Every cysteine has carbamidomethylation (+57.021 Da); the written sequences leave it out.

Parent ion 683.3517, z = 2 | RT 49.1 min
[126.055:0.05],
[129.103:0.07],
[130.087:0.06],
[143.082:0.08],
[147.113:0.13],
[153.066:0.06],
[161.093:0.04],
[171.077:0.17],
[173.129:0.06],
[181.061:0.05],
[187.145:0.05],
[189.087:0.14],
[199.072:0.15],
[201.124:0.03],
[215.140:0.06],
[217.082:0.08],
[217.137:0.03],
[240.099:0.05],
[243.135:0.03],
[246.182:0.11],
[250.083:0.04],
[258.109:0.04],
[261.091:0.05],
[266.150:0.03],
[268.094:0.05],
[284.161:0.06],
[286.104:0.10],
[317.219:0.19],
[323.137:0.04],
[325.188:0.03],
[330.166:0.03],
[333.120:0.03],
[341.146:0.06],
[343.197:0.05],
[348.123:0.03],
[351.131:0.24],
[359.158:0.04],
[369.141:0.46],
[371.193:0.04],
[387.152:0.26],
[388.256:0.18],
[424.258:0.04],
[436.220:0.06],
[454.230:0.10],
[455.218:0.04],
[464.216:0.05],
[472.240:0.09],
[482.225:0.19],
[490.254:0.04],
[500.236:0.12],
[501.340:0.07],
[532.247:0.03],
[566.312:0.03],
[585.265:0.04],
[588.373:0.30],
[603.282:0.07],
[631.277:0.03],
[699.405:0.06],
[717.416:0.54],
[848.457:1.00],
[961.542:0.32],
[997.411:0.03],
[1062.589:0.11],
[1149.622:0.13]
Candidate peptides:
1. ESSTLMESLAAVK | 99%
Mods: none | Elemental formula: C57H100N14O22S | Calculated mass: 1364.6857 Da | Bonds covered: 11 of 12 | From protein: Zinc finger protein 696 (ZNF696, Q9H7X3) | Species: Homo sapiens
Peak labels: {"y8": 848.46, "y7": 717.42, "y9": 961.54, "y6": 588.37, "b4-H2O": 387.15, "y3": 317.22, "y4": 388.26, "b2-H2O": 199.07, "a2": 189.09, "y1": 147.11, "y11": 1149.62, "b5-H2O": 500.24, "y10": 1062.59, "y2": 246.18, "b3-H2O": 286.10, "b2": 217.08, "int AA": 143.08, "y5": 501.34, "y1-H2O": 129.10, "y1-NH3": 130.09, "int SL-CO": 173.13, "int TL": 215.14, "y7-H2O": 699.41, "int TL-CO": 187.15, "int ME": 261.09, "int SLAA": 343.20, "y11-H2O++": 566.31, "b6-H2O": 631.28, "int ESL": 330.17, "int SL": 201.12, "int MES": 348.12}

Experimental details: Taxon: Homo sapiens. Digest: trypsin. Fragmentation used: HCD.